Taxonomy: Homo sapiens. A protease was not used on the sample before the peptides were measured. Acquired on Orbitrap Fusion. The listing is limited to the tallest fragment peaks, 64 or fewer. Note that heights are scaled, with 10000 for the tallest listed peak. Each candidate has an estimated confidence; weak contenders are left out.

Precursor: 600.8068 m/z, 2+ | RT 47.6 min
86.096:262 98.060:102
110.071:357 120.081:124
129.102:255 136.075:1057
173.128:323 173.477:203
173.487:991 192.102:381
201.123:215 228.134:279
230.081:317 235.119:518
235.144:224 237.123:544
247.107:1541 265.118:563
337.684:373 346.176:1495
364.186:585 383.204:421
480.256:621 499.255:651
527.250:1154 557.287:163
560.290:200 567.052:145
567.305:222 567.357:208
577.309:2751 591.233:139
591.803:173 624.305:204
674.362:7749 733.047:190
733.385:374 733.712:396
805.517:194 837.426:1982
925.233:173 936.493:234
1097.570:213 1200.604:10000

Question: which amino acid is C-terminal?
V (valine).

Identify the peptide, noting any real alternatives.
YTVYPPPHQV
Confidence: 0.99
Alternative assignments: nothing close

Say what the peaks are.
110.071 imm H | 136.075 imm Y | 173.128 internal TV-CO | 201.123 internal TV | 228.134 y2-H2O | 235.119 internal PH | 237.123 a2 | 247.107 b2-H2O | 265.118 b2 | 337.684 y6++ | 346.176 b3-H2O | 364.186 b3 | 383.204 y3 | 480.256 y4 | 499.255 a4 | 527.250 b4 | 557.287 internal PPPHQ | 577.309 y5 | 591.803 parent-H2O++ | 624.305 b5 | 674.362 y6 | 837.426 y7 | 936.493 y8 | 1200.604 parent

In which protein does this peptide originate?
Uracil-DNA glycosylase (UNG, P13051), residues 125 to 134.